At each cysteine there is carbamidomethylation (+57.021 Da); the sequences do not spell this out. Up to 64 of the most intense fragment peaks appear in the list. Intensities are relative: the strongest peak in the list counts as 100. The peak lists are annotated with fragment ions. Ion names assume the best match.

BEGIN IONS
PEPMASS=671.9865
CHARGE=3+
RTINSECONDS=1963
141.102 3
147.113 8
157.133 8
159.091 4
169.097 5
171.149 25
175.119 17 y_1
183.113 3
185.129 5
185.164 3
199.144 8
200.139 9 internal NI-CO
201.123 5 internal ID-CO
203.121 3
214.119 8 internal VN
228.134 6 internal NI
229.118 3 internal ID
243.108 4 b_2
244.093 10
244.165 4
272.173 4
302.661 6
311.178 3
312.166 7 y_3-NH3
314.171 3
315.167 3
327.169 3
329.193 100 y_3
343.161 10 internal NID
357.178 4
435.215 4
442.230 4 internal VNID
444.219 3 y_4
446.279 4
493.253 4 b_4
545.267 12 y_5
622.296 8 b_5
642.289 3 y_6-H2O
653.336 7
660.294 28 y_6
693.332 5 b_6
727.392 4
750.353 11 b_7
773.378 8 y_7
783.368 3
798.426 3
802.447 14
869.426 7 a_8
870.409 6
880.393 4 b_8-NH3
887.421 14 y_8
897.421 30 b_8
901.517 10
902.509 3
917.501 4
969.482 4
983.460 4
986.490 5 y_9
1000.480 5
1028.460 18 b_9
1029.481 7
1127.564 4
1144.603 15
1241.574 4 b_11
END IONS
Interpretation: NQLHEAGFMVNIDTDPGR
Match probability: 99%
Other candidates: none in contention
Mods: none
Chemical formula: C85H132N26O29S
Intensity explained: 61%
Source protein: threonine--tRNA ligase (EmuJ_000375800, A0A068Y0I8)
Location: 636-653
Organism: Echinococcus multilocularis

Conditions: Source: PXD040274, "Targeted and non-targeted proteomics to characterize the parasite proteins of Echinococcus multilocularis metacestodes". Biological source: Echinococcus multilocularis. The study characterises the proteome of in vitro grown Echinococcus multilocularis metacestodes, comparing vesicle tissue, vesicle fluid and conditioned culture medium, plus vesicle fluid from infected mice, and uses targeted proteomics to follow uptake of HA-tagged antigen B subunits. Cleavage enzyme: trypsin. Dissociation method: HCD.